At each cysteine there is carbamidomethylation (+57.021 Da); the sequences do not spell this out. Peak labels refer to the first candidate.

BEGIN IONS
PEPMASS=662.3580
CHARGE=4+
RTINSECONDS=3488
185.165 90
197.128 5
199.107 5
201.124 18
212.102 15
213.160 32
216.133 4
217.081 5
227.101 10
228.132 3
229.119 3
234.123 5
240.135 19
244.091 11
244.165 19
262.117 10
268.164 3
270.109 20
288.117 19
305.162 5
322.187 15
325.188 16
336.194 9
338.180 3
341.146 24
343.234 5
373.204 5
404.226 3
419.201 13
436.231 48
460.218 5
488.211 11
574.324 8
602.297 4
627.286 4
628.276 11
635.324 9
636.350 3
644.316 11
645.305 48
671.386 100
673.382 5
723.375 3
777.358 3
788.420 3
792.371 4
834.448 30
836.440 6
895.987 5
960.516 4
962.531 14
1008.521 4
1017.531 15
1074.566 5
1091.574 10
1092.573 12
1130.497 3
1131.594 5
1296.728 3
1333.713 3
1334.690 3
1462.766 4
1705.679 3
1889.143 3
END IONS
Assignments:
ion	m/z
a2	185.17
internal-DI-CO	201.12
b2	213.16
internal-SK	216.13
internal-TD	217.08
internal-DI	229.12
internal-NE	244.09
internal-PGI	268.16
internal-ATD-H2O	270.11
internal-ATD	288.12
y6 2+	336.19
y3	404.23
y5	574.32
y6	671.39
y12-NH3 2+	723.38
y13 2+	788.42
y7	834.45
y15 2+	895.99
y16 2+	960.52
y8	962.53
y17-H2O 2+	1008.52
y17 2+	1017.53
y9-NH3	1074.57
y9	1091.57
y9 M+1	1092.57
y19 2+	1131.59
y11	1333.71
y12	1462.77
First choice: VIATDINESKLQ[Deamidated]ELEKYPGIQTR (confidence 90%)
Modifications: deamidation on Q12; Elemental formula: C116H192N30O40; Precursor mass error: +4.4 ppm; Explained intensity: 55%; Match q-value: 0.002; Source protein: Dehydrogenase/reductase SDR family member 6 (BDH2, Q9BUT1); Taxon: Homo sapiens; Neutral mass: 2645.403 Da

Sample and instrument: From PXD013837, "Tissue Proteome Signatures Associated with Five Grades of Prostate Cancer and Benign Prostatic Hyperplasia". Derived from Homo sapiens. Sample conditions: material: prostate tissue; clinical group: benign prostatic hyperplasia. Peptides were produced with trypsin as the protease. Data were collected with HCD fragmentation on Q Exactive.